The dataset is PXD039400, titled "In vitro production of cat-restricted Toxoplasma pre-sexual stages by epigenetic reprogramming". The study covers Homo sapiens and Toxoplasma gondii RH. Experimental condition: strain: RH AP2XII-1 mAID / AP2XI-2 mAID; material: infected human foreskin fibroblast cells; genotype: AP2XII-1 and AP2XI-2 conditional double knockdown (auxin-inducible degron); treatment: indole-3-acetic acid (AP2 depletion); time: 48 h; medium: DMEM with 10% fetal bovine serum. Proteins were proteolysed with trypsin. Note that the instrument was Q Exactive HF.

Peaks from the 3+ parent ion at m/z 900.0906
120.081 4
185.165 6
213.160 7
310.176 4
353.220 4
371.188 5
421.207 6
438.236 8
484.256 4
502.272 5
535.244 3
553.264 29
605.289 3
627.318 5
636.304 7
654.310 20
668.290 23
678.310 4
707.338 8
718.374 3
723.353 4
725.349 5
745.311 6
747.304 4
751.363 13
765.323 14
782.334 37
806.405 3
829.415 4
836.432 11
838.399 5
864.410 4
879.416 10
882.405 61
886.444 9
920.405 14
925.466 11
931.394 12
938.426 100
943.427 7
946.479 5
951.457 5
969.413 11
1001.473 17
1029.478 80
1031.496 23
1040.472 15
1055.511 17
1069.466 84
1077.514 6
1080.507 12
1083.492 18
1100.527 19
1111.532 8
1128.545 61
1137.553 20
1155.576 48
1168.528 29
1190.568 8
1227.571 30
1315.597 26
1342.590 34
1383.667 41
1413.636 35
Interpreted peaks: 938.426 y8; 1069.466 y9; 1155.576 b11; 1383.667 b13; 782.334 y6; 553.264 y4; 1168.528 y10; 1315.597 y11; 668.290 y5; 654.310 int PPKDDT; 1137.553 b11-H2O; 920.405 y8-H2O; 438.236 y3; 213.160 b2; 421.207 y3-NH3; 185.165 a2; 502.272 b5; 484.256 b5-H2O; 120.081 F immonium; 310.176 y2; 806.405 b15-H2O++
First choice: VIMSAPPKDDTPMFVMGVNN[+0.9840]DQYK, almost certain
Molecular formula: C118H184N28O38S3
Calculated mass: 2697.2488 Da
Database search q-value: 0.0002
Precursor neutral mass: 2697.250 Da
Residues the ladder does not order: V1-I2, M3-A5, P6-T11, P12-M13, G17-V18, Y23-K24